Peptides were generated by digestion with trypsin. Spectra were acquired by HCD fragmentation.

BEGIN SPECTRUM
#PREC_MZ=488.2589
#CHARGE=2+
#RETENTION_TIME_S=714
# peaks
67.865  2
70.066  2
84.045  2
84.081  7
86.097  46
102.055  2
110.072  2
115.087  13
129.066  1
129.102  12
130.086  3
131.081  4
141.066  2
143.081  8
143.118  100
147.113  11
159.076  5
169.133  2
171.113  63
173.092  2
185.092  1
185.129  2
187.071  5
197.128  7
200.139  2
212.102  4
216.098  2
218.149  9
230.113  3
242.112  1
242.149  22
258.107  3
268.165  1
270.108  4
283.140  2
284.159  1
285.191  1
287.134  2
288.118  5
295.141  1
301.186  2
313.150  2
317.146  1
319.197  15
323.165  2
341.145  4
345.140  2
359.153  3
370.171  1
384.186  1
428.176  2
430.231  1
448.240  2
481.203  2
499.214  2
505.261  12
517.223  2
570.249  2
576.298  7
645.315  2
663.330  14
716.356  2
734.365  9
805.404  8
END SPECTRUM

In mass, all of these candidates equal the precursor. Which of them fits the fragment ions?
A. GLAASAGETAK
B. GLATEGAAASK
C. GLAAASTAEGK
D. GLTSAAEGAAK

Select A (GLAASAGETAK). Per candidate, the matched b and y ions number 11 for A, 5 for B, 7 for C and 5 for D.

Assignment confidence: 0.99
Explained peaks: imm E-H2O at 84.045, imm K-NH3 at 84.081, imm L/I at 86.097, imm E at 102.055, internal AA-CO at 115.087, internal AG at 129.066, y1-H2O at 129.102, y1-NH3 at 130.086, internal AS-CO at 131.081, internal AS-H2O at 141.066, internal AA at 143.081, a2 at 143.118, y1 at 147.113, internal AS at 159.076, b2 at 171.113, internal TA at 173.092, internal LA at 185.129, internal GE at 187.071, y2-H2O at 200.139, internal AAS-H2O at 212.102, internal SAG at 216.098, y2 at 218.149, internal AAS at 230.113, b3 at 242.149, internal AGE at 258.107, internal GET-H2O at 270.108, internal ASAG at 287.134, internal GET at 288.118, y3-H2O at 301.186, y3 at 319.197, y7-H2O++ at 323.165, internal SAGE at 345.140, internal AGET at 359.153, y4-H2O at 430.231, y4 at 448.240, y5 at 505.261, y6 at 576.298, y7-H2O at 645.315, y7 at 663.330, y8-H2O at 716.356, y8 at 734.365, y9 at 805.404